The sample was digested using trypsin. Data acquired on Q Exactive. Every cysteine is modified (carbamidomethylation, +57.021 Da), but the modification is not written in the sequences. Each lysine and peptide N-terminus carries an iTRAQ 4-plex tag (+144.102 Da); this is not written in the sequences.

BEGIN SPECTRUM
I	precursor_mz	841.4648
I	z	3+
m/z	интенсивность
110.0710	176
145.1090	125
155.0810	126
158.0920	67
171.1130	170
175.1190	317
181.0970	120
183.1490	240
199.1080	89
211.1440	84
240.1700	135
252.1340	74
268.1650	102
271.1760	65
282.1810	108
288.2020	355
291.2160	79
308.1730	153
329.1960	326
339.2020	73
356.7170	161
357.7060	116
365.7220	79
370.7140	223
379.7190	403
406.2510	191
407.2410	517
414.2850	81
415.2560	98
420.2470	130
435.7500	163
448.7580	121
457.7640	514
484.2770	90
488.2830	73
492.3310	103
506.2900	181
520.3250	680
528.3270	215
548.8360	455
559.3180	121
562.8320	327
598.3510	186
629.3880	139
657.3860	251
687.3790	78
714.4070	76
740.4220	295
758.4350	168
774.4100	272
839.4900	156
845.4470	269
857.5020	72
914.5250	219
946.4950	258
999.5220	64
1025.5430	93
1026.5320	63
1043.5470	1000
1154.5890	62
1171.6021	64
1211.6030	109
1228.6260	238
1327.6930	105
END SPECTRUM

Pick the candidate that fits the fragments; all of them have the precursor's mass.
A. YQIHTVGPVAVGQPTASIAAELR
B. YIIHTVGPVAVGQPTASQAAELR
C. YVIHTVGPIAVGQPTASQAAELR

Candidate C.

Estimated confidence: 99%
Peak labels:
175.12 y1
288.20 y2
488.28 y4
559.32 y5
687.38 y6
774.41 y7
845.45 y8
946.50 y9
1043.55 y10
1171.60 y11
1228.63 y12
1327.69 y13
308.17 b1
407.24 b2
520.33 b3
657.39 b4
329.20 b4++
758.44 b5
379.72 b5++
857.50 b6
914.53 b7
457.76 b7++
506.29 b8++
562.83 b9++
598.35 b10++
740.42 b13++
158.09 y1-NH3
271.18 y2-NH3
1025.54 y10-H2O
1154.59 y11-NH3
1211.60 y12-NH3
370.71 b5-H2O++
420.25 b6-H2O++
448.76 b7-H2O++
492.33 a3
629.39 a4
155.08 int(GP)
171.11 int(AV)
181.10 int(PT-H2O)
183.15 int(PI-CO)
199.11 int(PT)
211.14 int(PI)
268.17 int(GPI)
282.18 int(PIA)
339.20 int(GPIA)
110.07 imm(H)
145.11 cleaved tag